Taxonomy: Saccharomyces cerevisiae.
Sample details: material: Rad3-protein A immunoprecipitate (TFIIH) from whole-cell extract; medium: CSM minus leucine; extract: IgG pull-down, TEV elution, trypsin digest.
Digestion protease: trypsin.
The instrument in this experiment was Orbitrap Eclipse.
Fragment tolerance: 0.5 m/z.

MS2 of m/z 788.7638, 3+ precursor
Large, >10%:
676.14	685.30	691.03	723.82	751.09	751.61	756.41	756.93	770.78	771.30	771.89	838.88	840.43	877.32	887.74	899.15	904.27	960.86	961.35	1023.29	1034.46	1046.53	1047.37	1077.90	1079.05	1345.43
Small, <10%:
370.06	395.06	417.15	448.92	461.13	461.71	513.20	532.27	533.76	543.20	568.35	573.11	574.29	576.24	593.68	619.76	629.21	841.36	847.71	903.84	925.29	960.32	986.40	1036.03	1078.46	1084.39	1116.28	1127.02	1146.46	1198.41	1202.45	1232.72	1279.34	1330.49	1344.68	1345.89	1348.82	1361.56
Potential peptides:
1. IPSFLMSNILDVLHVIYFSR (0.90)
Modifications: none | Chemical formula: C112H174N26O28S | Mass error: -0.7 ppm | Explained intensity: 20% | Bond coverage: 7 of 19 | Organism: Saccharomyces cerevisiae | Precursor neutral mass: 2363.270 Da | Order taken from the database: S3-F4, S7-I9, L10-V15, I16-R20
Marked peaks:
- y(5), 685.30
- y(11), 1361.56
- y(14)^2, 838.88
- y(15)^2, 904.27
- y(16)^2, 960.86
- y(18)^2, 1077.90
- y(19)^3, 751.09
- b(15)^2, 840.43
- b(9)-NH3, 986.40
- y(8) or y(17)^2, 1034.46